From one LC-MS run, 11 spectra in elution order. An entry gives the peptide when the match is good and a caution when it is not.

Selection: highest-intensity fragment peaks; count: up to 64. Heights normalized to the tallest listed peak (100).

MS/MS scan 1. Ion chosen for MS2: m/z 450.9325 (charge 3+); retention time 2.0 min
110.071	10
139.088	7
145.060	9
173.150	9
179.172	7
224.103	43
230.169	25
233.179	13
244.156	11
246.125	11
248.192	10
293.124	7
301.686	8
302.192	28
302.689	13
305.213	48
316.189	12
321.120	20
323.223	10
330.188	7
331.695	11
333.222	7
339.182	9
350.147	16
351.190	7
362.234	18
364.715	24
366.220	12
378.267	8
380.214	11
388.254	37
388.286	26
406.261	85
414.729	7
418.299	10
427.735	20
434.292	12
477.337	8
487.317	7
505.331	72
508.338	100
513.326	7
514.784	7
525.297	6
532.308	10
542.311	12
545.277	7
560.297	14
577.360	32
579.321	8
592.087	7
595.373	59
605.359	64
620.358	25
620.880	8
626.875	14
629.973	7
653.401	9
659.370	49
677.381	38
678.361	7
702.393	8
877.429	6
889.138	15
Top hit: (tmtpro)-TVDGPS(-h2o)GK(tmtpro) (60%); (tmtpro)-TVD(-h2o)GPSGK(tmtpro) (10%); none of these (30%)
Neutral mass: 1349.776 Da
Peak labels (top candidate): int(GPS(-h2o)) (224.103), cleaved tag (305.213), y(5)++ (366.220), a(1) (378.267), b(1) (406.261), y(6)-H2O++ (414.729), y(1)-NH3 (434.292), a(2) (477.337), b(2)-H2O (487.317), b(2) (505.331), y(2) (508.338), y(3) (577.360), b(3) (620.358), b(4)-H2O (659.370), b(4) (677.381)

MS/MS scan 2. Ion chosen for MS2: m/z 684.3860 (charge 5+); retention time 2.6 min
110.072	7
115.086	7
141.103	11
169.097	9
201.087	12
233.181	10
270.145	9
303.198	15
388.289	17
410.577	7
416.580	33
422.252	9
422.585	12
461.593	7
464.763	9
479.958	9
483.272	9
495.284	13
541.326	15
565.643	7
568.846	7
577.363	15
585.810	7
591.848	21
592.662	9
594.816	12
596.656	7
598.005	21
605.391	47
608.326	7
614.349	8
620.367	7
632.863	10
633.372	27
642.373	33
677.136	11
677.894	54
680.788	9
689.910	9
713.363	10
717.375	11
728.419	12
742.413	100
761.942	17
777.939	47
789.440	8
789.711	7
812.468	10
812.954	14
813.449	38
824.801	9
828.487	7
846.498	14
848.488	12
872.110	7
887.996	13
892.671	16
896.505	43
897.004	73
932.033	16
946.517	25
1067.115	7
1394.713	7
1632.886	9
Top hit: (tmtpro)-K(tmtpro)GEGTTTAEAAPATGSK(tmtpro)PDEPGK(tmtpro) via the M+1 peak (99%)
Mods: a TMTpro tag on the N-terminus, a TMTpro tag on K1, a TMTpro tag on K17 and a TMTpro tag on K23; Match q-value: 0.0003; Species: Homo sapiens; Neutral mass: 3416.894 Da (M+1 peak)
Peak labels: int(AP-CO) (141.103), int(AP) (169.097), int(AE) (201.087), int(PAT) (270.145), y(3)++ (303.198), b(5)++ (541.326), int(GSK(tmtpro)) (577.363), b(6)++ (591.848), y(12)+++ (598.005), y(3) (605.391), b(7)-H2O++ (633.372), b(7)++ (642.373), b(8)++ (677.894), y(7)++ (689.910), b(9)++ (742.413), y(9)++ (761.942), b(10)++ (777.939), y(10)++ (812.468), b(11)++ (813.449), int(PATGSK(tmtpro)) (846.498), y(12)-NH3++ (887.996), y(12)++ (896.505), y(12)++ iso1 (897.004), y(13)++ (932.033), y(6) (946.517)

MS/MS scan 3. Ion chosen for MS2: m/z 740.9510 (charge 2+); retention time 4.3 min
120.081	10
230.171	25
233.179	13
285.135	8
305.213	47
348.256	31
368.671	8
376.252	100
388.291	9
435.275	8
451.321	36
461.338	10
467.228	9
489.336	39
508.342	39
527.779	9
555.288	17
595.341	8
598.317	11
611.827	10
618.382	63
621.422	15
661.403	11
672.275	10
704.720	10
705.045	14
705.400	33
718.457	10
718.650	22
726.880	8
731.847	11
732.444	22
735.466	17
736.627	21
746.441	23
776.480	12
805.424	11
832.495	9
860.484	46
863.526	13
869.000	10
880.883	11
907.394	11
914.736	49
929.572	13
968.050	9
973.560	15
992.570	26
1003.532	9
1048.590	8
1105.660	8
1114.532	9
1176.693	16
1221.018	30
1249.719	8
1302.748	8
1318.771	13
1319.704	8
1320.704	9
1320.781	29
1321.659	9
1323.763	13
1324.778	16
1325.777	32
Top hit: (tmtpro)-AIEQNLGK(tmtpro) (99%)
Mods: a TMTpro tag on the N-terminus and a TMTpro tag on K8; Mass error: -2.1 ppm; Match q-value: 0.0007; Species: Homo sapiens; Neutral mass: 1479.887 Da
Peak labels: cleaved tag (305.213), a(1) (348.256), b(1) (376.252), y(1) (451.321), a(2) (461.338), b(2) (489.336), y(2) (508.342), b(3) (618.382), y(3) (621.422), precursor-NH3++ (732.444), y(4) (735.466), b(4) (746.441), b(5) (860.484), y(5) (863.526), b(6) (973.560), y(6) (992.570), y(7) (1105.660)

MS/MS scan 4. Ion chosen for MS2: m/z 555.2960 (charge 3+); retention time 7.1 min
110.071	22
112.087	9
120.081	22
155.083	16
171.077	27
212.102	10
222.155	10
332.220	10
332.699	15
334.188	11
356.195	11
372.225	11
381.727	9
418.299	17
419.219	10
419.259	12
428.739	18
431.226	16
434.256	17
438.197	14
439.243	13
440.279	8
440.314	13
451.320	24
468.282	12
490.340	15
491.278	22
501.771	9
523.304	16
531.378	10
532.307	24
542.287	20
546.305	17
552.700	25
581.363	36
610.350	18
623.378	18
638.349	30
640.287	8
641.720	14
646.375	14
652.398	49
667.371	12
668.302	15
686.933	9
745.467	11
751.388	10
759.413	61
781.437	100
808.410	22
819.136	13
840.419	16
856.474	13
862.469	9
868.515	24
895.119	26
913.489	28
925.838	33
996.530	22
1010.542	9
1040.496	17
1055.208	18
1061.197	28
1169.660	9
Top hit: (tmtpro)-EGFP(ox)GPP(ox)GFIGPR (75%); none of these (25%)
Neutral mass: 1662.866 Da
Peak labels: R-NH3 immonium (112.087), F immonium (120.081), y(8)++ (428.739), int(P(ox)GFI) (431.226), b(1) (434.256), int(P(ox)GPP(ox)G) (438.197), b(2) (491.278), a(3) (610.350), b(3) (638.349), y(6) (646.375), b(4) (751.388), y(7) (759.413), b(5) (808.410), y(8) (856.474), y(9) (913.489)

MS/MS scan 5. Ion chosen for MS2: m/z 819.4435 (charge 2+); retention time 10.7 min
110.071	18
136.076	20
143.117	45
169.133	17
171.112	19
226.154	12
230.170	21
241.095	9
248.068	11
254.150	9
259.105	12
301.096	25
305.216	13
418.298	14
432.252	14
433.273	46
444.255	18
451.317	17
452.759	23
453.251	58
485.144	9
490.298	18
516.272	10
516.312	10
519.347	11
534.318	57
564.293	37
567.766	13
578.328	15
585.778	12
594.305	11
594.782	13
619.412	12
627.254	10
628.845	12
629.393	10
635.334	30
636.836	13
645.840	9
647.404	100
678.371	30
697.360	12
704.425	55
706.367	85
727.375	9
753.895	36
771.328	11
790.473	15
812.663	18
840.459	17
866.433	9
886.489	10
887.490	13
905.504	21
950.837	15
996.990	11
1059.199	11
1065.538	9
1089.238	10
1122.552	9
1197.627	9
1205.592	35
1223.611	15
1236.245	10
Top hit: (tmtpro)-QTIGNSC(cam)GTIGLI (99%)
Mods: a TMTpro tag on the N-terminus and carbamidomethylation on C7; Mass error: -3.3 ppm; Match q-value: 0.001; Species: Homo sapiens; Neutral mass: 1636.872 Da
Peak labels: int(GNS-H2O) (241.095), int(GNS) (259.105), cleaved tag (305.216), b(1) (433.273), b(2)-H2O (516.312), b(2) (534.318), a(3) (619.412), b(3)-H2O (629.393), b(3) (647.404), b(4) (704.425), b(6)-H2O (887.490), b(6) (905.504), b(7) (1065.538), b(8) (1122.552), b(9)-H2O (1205.592), b(9) (1223.611)

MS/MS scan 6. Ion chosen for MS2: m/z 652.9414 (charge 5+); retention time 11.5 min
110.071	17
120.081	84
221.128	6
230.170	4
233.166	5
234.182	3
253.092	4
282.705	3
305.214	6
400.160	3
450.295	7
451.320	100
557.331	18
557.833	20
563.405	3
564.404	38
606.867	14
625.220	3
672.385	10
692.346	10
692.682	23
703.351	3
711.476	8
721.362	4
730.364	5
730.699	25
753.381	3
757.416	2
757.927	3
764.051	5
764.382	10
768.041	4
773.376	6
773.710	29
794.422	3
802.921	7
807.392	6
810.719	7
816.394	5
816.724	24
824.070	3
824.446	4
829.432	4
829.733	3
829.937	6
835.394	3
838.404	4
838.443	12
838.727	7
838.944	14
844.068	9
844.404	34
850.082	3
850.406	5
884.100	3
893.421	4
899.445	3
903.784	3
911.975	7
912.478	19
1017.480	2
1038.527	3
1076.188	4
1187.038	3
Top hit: (tmtpro)-LVRPEVDVMC(cam)TAFHDNEETFLK(tmtpro) via the M+2 peak (99%)
Mods: a TMTpro tag on the N-terminus, carbamidomethylation on C10 and a TMTpro tag on K22; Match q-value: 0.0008; Species: Homo sapiens; Neutral mass: 3259.671 Da (M+2 peak)
Peak labels: H immonium (110.071), F immonium (120.081), int(HD) (253.092), y(2)++ (282.705), cleaved tag (305.214), int(FHD) (400.160), y(1) (451.320), b(7)++ (557.331), b(7)++ iso1 (557.833), y(2) (564.404), b(8)++ (606.867), b(9)++ (672.385), b(15)+++ (692.346), b(15)+++ iso1 (692.682), y(3) (711.476), b(16)+++ (730.364), b(16)+++ iso1 (730.699), b(17)+++ (773.376), b(17)+++ iso1 (773.710), b(11)-NH3++ (794.422), b(11)++ (802.921), b(18)+++ (816.394), b(18)+++ iso1 (816.724), b(12)-H2O++ (829.432), b(12)-NH3++ (829.937), b(12)++ (838.443), b(12)++ iso1 (838.944), b(19)+++ (850.082), b(13)++ (911.975), b(13)++ iso1 (912.478)

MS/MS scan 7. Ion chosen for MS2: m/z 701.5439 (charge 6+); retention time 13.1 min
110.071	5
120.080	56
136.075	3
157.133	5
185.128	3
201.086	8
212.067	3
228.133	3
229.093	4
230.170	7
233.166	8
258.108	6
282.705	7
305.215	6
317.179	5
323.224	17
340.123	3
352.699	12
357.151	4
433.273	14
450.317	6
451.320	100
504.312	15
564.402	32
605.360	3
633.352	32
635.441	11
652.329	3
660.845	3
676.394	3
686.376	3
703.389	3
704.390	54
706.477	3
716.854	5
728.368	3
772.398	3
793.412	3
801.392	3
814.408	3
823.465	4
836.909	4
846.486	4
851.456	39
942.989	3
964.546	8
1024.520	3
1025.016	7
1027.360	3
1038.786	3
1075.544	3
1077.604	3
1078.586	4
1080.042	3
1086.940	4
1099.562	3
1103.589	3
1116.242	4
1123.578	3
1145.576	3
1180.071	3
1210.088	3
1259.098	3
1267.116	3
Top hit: (tmtpro)-AQEADAGPAPWAASSAAAC(cam)ELVLTTMHRSLIGVDK(tmtpro) via the M+1 peak (55%); none of these (45%)
Neutral mass: 4203.220 Da (M+1 peak)
Peak labels: H immonium (110.071), int(ADA) (258.108), cleaved tag (305.215), y(1) (451.320), b(2) (504.312), a(3) (605.360), b(3) (633.352), a(4) (676.394), b(4)-H2O (686.376), b(4) (704.390)

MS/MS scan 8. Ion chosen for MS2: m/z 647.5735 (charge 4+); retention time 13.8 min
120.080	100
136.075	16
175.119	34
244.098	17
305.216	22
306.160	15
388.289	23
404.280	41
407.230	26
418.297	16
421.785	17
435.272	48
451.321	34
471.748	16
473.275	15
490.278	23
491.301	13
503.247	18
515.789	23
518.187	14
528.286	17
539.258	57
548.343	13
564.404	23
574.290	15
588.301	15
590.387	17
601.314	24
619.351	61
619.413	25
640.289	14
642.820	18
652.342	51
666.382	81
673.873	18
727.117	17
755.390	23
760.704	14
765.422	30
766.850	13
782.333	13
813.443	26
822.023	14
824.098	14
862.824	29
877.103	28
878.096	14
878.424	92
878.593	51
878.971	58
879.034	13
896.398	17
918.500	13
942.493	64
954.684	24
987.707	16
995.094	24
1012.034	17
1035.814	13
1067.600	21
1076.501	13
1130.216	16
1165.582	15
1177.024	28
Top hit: (tmtpro)-VFDFELSSQDM(ox)TTLLSYNR via the M+1 peak (90%)
Mods: a TMTpro tag on the N-terminus and oxidation on M11; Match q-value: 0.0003; Species: Homo sapiens; Neutral mass: 2586.265 Da (M+1 peak)
Peak labels: F immonium (120.080), Y immonium (136.075), y(1) (175.119), cleaved tag (305.216), b(1) (404.280), y(4) (539.258), precursor-H2O++++ (642.820), y(5) (652.342), b(3) (666.382), y(6) (765.422), b(4) (813.443), y(15)-H2O++ (878.424), b(5) (942.493), y(10)-CH4SO (1165.582)

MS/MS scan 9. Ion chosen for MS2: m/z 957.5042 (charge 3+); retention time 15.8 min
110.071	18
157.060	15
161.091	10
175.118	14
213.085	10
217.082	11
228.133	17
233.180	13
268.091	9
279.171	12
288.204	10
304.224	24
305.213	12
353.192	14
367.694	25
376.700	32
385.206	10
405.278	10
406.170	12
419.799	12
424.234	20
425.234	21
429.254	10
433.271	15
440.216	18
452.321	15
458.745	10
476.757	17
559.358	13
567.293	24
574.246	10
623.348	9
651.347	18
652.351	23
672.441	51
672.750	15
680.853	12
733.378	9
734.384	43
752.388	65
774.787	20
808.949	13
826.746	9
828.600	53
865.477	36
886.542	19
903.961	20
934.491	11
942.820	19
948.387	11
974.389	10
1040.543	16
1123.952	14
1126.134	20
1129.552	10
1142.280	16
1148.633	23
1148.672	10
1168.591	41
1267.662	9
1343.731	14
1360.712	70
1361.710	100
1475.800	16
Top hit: (tmtpro)-QSMTLSSEVQIPDFDVDLGTILR via the M+2 peak (99%)
Mods: a TMTpro tag on the N-terminus; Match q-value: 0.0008; Species: Homo sapiens; Neutral mass: 2869.491 Da (M+2 peak)
Peak labels: y(1) (175.118), y(2) (288.204), cleaved tag (305.213), int(VDLG) (385.206), a(1) (405.278), b(1) (433.271), y(5) (559.358), a(3) (623.348), b(3) (651.347), b(3) iso1 (652.351), y(6) (672.441), y(12)++ (680.853), b(4)-H2O (734.384), b(4) (752.388), b(5) (865.477), y(8) (886.542), b(6)-H2O (934.491), y(10) (1148.633), b(8) (1168.591), b(9) (1267.662), y(12) (1360.712), y(12) iso1 (1361.710)

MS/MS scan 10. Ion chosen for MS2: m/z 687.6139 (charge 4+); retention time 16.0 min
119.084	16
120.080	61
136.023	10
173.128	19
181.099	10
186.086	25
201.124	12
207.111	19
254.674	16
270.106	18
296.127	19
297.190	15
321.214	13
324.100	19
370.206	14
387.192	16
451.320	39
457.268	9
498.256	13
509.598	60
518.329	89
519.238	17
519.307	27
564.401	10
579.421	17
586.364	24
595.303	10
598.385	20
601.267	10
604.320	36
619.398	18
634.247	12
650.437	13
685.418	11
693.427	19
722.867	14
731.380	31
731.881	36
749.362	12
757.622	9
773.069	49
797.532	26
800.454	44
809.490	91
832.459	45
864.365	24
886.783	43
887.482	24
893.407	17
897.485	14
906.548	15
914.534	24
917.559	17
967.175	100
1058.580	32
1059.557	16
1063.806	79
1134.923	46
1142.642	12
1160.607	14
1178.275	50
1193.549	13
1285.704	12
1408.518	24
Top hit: (tmtpro)-NVPTDIN(deam)FANAVSDALDSFK(tmtpro) (40%); (tmtpro)-NVPTDINFAN(deam)AVSDALDSFK(tmtpro) (35%); (tmtpro)-N(deam)VPTDINFANAVSDALDSFK(tmtpro) (15%)
Species: Homo sapiens; Neutral mass: 2746.426 Da
Peak labels (top candidate): F immonium (120.080), y(1) (451.320), y(5)++ (457.268), b(2) (518.329), y(2) (598.385), y(3) (685.418), y(4) (800.454), b(7) (1059.557), y(9) (1285.704)

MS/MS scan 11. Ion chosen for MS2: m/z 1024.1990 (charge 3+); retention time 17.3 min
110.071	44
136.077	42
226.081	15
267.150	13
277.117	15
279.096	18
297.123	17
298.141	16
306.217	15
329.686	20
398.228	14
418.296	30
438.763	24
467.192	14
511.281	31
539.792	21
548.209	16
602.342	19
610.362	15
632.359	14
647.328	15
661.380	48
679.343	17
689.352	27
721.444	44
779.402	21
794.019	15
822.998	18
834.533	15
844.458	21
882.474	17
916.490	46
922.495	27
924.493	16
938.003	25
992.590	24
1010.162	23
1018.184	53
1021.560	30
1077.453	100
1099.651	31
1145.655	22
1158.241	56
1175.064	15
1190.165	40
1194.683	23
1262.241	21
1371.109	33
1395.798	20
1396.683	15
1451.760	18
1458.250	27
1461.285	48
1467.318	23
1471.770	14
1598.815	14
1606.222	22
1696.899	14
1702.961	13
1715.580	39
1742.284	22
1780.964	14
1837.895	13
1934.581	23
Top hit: (tmtpro)-LQDFNVGDYIEAVLDRN(deam)LAENISR via the M+1 peak (50%); (tmtpro)-LQDFNVGDYIEAVLDRNLAENISR via the M+2 peak (15%); none of these (35%)
Neutral mass: 3069.575 Da (M+1 peak)
Peak labels (top candidate): Y immonium (136.077), b(1) (418.296), b(3) (661.380), y(6) (689.352), b(5) (922.495), precursor-NH3+++ (1018.184), b(6) (1021.560), b(10)-H2O (1451.760), y(13) (1471.770), b(11) (1598.815), y(15)-NH3 (1696.899)

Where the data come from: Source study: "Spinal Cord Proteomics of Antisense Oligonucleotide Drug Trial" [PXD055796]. The specimen is from Homo sapiens. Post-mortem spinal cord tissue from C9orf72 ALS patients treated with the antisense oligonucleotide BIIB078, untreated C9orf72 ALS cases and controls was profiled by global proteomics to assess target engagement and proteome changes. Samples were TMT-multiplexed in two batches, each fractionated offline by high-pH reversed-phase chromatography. Sample conditions: run type: fraction series; material: spinal cord tissue; extract: high-pH reversed-phase peptide fraction; fraction: 87. Protease used: trypsin. Instrument: Orbitrap Astral; fragmentation: HCD.